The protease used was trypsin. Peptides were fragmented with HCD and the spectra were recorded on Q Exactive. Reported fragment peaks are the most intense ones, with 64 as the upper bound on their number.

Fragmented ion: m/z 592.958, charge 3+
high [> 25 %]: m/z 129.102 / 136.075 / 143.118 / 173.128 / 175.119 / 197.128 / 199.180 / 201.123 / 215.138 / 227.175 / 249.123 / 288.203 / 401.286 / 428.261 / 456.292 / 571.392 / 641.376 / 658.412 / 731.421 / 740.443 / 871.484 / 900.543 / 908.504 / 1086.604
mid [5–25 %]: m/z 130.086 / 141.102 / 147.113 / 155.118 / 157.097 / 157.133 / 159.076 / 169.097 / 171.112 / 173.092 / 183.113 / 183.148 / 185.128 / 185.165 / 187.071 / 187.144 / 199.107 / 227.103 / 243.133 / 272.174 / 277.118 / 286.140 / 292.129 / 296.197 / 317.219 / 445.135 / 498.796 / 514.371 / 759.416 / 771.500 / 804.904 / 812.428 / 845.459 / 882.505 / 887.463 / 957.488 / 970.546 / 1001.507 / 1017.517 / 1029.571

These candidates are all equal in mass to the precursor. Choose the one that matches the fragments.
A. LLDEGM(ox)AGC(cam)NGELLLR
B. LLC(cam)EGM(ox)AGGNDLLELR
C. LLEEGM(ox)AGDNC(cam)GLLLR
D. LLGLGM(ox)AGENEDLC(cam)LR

C (LLEEGM(ox)AGDNC(cam)GLLLR). Ion matches (b and y): 5 for A, 3 for B, 9 for C and 3 for D.

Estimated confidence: 99%
Ions assigned: 175.12 [y1], 199.18 [a2], 227.18 [b2], 288.20 [y2], 401.29 [y3], 514.37 [y4], 571.39 [y5], 731.42 [y6], 845.46 [y7], 1017.52 [y9]